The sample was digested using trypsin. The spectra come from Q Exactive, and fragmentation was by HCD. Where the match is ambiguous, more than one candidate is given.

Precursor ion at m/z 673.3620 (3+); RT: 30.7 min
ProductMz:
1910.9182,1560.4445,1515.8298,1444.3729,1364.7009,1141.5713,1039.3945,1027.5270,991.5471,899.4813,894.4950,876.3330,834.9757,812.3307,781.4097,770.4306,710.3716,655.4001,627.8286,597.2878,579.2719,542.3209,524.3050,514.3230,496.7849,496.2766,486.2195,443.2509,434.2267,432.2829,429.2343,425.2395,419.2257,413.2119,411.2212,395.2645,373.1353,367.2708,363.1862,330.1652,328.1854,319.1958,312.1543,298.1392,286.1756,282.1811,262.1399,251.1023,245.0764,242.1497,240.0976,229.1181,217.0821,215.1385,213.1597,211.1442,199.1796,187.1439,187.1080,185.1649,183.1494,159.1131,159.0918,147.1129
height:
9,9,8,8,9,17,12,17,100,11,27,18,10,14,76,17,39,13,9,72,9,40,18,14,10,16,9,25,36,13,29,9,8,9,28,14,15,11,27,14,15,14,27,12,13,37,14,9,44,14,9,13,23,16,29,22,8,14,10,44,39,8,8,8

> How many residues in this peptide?
Its length is 18 residues.

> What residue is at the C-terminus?
K, lysine.

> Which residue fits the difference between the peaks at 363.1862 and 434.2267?
A difference of 71.0405 is observed; it matches alanine (A), residue mass 71.0371.

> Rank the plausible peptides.
IVDTLIDEQPLAIYATDK
Confidence: 99%

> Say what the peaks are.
[(991.5471, "y9"), (781.4097, "y7"), (597.2878, "y5"), (245.0764, "DE internal"), (185.1649, "a2"), (542.3209, "b5"), (183.1494, "PL-28 internal"), (710.3716, "y6"), (282.1811, "PLA internal"), (434.2267, "y4"), (213.1597, "b2"), (429.2343, "b4"), (411.2212, "b4-18"), (312.1543, "DTL-18 internal"), (894.4950, "y8"), (363.1862, "y3"), (443.2509, "DTLI internal"), (217.0821, "DT internal"), (211.1442, "PL internal"), (524.3050, "b5-18"), (770.4306, "b7"), (1027.5270, "b9"), (496.2766, "y9(2+)"), (215.1385, "TL internal"), (373.1353, "DEQ internal"), (328.1854, "b3"), (330.1652, "DTL internal"), (514.3230, "a5"), (395.2645, "PLAI internal"), (262.1399, "y2"), (187.1439, "TL-28 internal"), (655.4001, "b6"), (229.1181, "ID internal"), (579.2719, "y5-18"), (486.2195, "IDEQ internal"), (147.1129, "y1"), (419.2257, "AIYA internal")]

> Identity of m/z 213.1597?
At m/z 213.1597 the ion is b2, which denotes the first 2 residues (IV), charge 1+.

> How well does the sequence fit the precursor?
Computed m/z 673.3613, giving +1.1 ppm error.

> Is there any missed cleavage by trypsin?
Zero missed sites.